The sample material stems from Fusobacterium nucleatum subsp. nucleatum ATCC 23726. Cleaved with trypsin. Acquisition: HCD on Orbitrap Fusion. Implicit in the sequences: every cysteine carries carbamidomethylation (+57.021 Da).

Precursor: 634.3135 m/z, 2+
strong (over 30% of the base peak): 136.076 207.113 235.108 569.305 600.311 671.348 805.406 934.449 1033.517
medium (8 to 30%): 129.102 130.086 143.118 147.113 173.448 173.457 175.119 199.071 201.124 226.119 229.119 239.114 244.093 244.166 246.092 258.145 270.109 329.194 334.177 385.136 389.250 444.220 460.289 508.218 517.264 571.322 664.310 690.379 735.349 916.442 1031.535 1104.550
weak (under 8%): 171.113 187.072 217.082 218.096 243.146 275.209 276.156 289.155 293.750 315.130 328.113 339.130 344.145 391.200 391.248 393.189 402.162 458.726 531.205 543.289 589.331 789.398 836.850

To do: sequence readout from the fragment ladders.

Taking the precursor at m/z 634.3135 with its charge of 2+, we get a neutral mass of 1266.612 Da.

y-ion ladder, read starting at the C-terminus, from H2O plus a proton (19.018):
y1 147.113: +128.095 = K
y2 275.209: +128.096 = K
y3 389.250: +114.041 = N
y4 460.289: +71.039 = A
y5 589.331: +129.042 = E
y6 690.379: +101.048 = T
y7 805.406: +115.027 = D
y8 934.449: +129.043 = E
y9 1033.517: +99.068 = V
y10 1104.550: +71.033 = A
Subtract the last y ion from the whole peptide (MH+): 163.07 = Y

In the b series, reading runs from the N-terminus and begins at a proton (1.007):
b2 235.108: +234.101 = a gap (could be A + Y, or F + S, or H + P, in either order)
b3 334.177: +99.069 = V

The matched sequence, YAVEDTEANKK, has a theoretical mass of 1266.609 Da.

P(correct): 99%
Ions assigned:
| m/z | ion |
|---|---|
| 129.102 | y1-H2O+ |
| 130.086 | y1-NH3+ |
| 136.076 | imm(Y) |
| 143.118 | int AV-CO |
| 147.113 | y1+ |
| 171.113 | int AV |
| 199.071 | int DT-H2O |
| 201.124 | int VE-CO |
| 207.113 | a2+ |
| 217.082 | int DT |
| 229.119 | int VE |
| 235.108 | b2+ |
| 243.146 | int NK |
| 275.209 | y2+ |
| 315.130 | int EAN |
| 334.177 | b3+ |
| 344.145 | int VED |
| 389.250 | y3+ |
| 458.726 | y8-H2O++ |
| 460.289 | y4+ |
| 517.264 | y9++ |
| 571.322 | y5-H2O+ |
| 589.331 | y5+ |
| 690.379 | y6+ |
| 805.406 | y7+ |
| 916.442 | y8-H2O+ |
| 934.449 | y8+ |
| 1033.517 | y9+ |
| 1104.550 | y10+ |